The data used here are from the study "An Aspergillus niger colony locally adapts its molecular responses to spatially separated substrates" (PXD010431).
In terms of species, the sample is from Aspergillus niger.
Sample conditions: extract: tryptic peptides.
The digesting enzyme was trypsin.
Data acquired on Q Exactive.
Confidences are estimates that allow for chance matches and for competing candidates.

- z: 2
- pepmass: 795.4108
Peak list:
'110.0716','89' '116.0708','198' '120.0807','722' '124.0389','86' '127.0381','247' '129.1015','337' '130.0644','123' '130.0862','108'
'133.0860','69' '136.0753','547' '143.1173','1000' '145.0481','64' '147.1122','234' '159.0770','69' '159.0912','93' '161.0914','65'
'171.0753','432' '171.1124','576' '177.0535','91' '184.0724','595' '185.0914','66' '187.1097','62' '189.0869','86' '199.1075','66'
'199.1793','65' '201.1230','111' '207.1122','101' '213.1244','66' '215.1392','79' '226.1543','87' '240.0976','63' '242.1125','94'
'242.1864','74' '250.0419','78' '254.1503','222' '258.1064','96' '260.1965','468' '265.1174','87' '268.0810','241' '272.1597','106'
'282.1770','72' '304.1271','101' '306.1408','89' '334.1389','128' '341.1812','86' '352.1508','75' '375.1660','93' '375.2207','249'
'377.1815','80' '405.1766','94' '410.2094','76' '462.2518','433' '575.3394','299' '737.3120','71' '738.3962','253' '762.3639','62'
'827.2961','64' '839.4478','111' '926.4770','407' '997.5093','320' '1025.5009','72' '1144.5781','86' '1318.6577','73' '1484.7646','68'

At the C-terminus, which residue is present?
K, lysine.

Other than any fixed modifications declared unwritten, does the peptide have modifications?
No, nothing to report.

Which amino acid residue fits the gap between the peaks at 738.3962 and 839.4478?
The spacing comes out at 101.0516. That corresponds to threonine (T), residue mass 101.0477.

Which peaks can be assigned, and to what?
mz,ion
147.1122,y1 +K
260.1965,y2 +L
375.2207,y3 +D
462.2518,y4 +S
575.3394,y5 +L
738.3962,y6 +Y
839.4478,y7 +T
926.4770,y8 +S
997.5093,y9 +A
1144.5781,y10 +F
1318.6577,y12 +SS
171.1124,b2 +GL
272.1597,b3 +T
129.1015,y1-H2O
130.0862,y1-NH3
242.1864,y2-H2O
254.1503,b3-H2O
341.1812,b4-H2O
143.1173,a2
159.0770,int. AS
161.0914,int. TS-CO
171.0753,int. TS-H2O
189.0869,int. TS
201.1230,int. LS
215.1392,int. LT
265.1174,int. TY
306.1408,int. SFA
334.1389,int. STY-H2O
352.1508,int. STY
120.0807,imm. F
136.0753,imm. Y

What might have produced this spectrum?
GLTSSFASTYLSDLK
Reliability: almost certain, 99%
Close rivals: none in contention

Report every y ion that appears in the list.
y1, y2, y3, y4, y5, y6, y7, y8, y9, y10 and y12.

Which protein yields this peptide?
cellulase (AnigIFM63604_009623, A0A9W6A3Y5), residues 87 to 101 (not unique: other genes encoding it, 2).

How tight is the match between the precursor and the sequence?
Theoretical m/z = 795.4065, thus error = +5.4 ppm.